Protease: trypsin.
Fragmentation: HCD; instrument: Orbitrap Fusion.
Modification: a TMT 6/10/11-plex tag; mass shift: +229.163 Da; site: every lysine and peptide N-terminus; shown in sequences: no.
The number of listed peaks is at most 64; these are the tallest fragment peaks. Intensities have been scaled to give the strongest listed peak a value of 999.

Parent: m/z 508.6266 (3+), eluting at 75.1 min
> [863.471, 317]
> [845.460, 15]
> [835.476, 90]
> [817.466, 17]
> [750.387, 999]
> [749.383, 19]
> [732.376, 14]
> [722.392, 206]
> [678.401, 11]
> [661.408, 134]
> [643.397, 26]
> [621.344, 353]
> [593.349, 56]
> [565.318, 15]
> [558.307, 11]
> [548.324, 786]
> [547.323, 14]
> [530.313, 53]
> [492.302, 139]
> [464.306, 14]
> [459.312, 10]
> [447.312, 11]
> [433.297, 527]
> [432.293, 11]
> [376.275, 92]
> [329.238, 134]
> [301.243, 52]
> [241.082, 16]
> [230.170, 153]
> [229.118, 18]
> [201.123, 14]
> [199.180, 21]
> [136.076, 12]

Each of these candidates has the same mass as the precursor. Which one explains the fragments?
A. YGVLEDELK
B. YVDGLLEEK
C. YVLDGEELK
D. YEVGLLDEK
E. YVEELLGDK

Answer: E
Matches (b and y ions) = 1 for A, 2 for B, 2 for C, 2 for D and 7 for E.

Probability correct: 90%
Not ruled out: YVEELLDGK, probability 5%
Ions assigned (top candidate): 376.275 y(1) +K, 548.324 y(3) +GD, 661.408 y(4) +L, 492.302 b(2) +YV, 621.344 b(3) +E, 750.387 b(4) +E, 863.471 b(5) +L, 530.313 y(3)-18, 643.397 y(4)-18, 732.376 b(4)-18, 845.460 b(5)-18, 464.306 a(2), 593.349 a(3), 722.392 a(4), 835.476 a(5), 201.123 internal VE-28, 229.118 internal VE, 136.076 imm. Y, 230.170 cleaved tag